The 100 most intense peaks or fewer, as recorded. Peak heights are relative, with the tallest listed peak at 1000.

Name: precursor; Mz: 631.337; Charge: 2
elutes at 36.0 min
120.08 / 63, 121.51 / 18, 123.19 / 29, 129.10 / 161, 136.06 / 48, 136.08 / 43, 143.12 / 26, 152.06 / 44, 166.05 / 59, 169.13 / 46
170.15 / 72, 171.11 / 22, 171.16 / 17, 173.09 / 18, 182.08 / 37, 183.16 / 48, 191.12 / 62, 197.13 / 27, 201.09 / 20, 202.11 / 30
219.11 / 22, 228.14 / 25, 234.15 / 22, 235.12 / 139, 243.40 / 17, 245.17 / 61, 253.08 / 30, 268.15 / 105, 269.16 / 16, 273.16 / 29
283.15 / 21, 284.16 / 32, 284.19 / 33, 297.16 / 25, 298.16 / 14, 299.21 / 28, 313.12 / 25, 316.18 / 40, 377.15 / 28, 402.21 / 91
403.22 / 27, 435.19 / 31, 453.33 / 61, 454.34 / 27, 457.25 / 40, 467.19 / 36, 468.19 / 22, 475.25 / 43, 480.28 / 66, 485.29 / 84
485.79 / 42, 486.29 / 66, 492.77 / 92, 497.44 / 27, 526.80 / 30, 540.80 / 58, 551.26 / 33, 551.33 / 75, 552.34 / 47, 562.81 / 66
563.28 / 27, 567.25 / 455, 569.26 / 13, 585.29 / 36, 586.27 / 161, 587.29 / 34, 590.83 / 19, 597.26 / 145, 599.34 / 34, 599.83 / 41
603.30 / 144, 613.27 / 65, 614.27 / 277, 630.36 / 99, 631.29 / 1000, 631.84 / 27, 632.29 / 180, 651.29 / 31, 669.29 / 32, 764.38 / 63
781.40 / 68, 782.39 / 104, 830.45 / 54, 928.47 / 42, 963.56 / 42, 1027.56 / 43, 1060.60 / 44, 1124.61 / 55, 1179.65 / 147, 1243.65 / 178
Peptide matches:
#1 HPVSTM(+15.99)IKGLY (99%)
PTMs: oxidation on M6 | Chemical formula: C57H92N14O16S | Monoisotopic mass: 1260.6536 Da | Share of listed intensity explained: 14% | Bond coverage: 6 of 10 | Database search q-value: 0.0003 | Protein match: L-lactate dehydrogenase A chain (LDHA, P00338) | Position in protein: 271-281
Identified fragments: 136.08 = imm(Y) | 182.08 = y(1) | 235.12 = b(2) | 316.18 = b(3)-H2O | 475.25 = b(9)-H2O^2+ | 480.28 = y(4) | 540.80 = b(10)^2+ | 562.81 = y(10)^2+ | 651.29 = b(6)-H2O | 669.29 = b(6) | 764.38 = b(7)-H2O | 782.39 = b(7) | 928.47 = y(8) | 1027.56 = y(9) | 1060.60 = y(10)-CH4SO | 1124.61 = y(10)

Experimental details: Sample source (organism): Homo sapiens. The sample: strain: C1R.B*35:01; material: B-lymphoblastoid cells; genotype: transfected with HLA-B*35:01; treatment: uninfected; extract: HLA class I peptides immunopurified with W6/32 antibody; fraction: pool 1. The experiment did not involve protease digestion of the sample. Data were collected on Q Exactive.